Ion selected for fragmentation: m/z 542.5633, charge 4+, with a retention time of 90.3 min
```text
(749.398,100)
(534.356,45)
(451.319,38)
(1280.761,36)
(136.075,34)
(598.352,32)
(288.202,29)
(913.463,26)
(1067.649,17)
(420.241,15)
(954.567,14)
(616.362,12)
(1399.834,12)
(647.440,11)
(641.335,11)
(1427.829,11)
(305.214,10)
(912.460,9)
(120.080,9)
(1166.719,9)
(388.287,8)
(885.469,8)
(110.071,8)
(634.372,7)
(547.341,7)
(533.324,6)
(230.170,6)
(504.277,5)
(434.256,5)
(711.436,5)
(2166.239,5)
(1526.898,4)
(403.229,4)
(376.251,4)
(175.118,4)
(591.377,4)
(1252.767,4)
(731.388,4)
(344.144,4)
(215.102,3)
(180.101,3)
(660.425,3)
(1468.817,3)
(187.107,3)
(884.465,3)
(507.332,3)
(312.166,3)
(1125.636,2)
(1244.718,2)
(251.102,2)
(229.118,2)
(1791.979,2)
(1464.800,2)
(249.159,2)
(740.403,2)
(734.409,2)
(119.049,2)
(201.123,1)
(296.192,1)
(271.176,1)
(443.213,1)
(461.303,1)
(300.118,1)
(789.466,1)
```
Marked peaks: 1280.761 b9; 288.202 y2; 1067.649 b7; 954.567 b6; 1399.834 a10; 641.335 y5; 1427.829 b10; 305.214 whole tag; 120.080 imm F; 1166.719 b8; 110.071 imm H; 504.277 y4; 1526.898 b11; 403.229 y3; 376.251 b1; 175.118 y1; 1252.767 a9; 312.166 y5-H2O^2; 1791.979 y15; 740.403 y6; 271.176 y2-NH3
Candidate: [TMTpro]-APIRPDIVNFVHTN[Deamidated]LR
ID confidence: 99%
PTMs: a TMTpro tag on the N-terminus and deamidation on N14
Elemental formula: C92[13C]7H160N26[15N]2O26
Mass error: +0.3 ppm
Intensity explained: 31%
Backbone bonds with an ion: 11 of 15
From protein: Large ribosomal subunit protein uL4 (Rpl4, Q9D8E6)
Residues: 30-45
Residues whose order the peaks leave open: P2-D6

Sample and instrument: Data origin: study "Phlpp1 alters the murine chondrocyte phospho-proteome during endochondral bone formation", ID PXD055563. Sample origin: Mus musculus. Sample conditions: material: chondrocytes; extract: total protein (unenriched); fraction: 10. Protease for the digest: trypsin. Measurements were performed with Orbitrap Fusion Lumos as the instrument.